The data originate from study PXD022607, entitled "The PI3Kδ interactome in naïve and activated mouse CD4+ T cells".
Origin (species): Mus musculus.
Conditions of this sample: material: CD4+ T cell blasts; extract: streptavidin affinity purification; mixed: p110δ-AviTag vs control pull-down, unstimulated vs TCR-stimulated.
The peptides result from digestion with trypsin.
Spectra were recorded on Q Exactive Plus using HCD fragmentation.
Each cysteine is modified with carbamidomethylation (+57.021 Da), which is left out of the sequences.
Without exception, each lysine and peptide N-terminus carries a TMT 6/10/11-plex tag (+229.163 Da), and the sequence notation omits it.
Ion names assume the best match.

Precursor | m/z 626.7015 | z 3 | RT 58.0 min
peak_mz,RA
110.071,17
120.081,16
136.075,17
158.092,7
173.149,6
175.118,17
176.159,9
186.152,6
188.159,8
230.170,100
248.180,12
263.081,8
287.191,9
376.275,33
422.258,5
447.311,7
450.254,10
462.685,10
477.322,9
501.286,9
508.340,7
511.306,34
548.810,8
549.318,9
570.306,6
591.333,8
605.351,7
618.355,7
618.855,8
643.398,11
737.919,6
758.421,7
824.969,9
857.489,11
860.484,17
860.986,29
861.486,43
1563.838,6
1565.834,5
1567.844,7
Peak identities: 136.075 is Y immonium, 230.170 is intact tag, 287.191 is b1, 376.275 is y1, 422.258 is a2, 450.254 is b2, 511.306 is b5++, 549.318 is b3, 618.355 is b7++, 618.855 is b7++ iso1, 643.398 is y4, 758.421 is y5, 857.489 is y6
Candidate: GYVKDVDD[Dehydrated]GLK
ID confidence: strong, 85%
Other candidates: anything else (very weak, 15%)
PTMs: dehydration on D8 | Elemental formula: C77[13C]12H143N16[15N]3O24 | Share of listed intensity explained: 47% | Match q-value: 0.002 | Species: Mus musculus | Order not fixed by the main ion series: K4-D5, D8-L10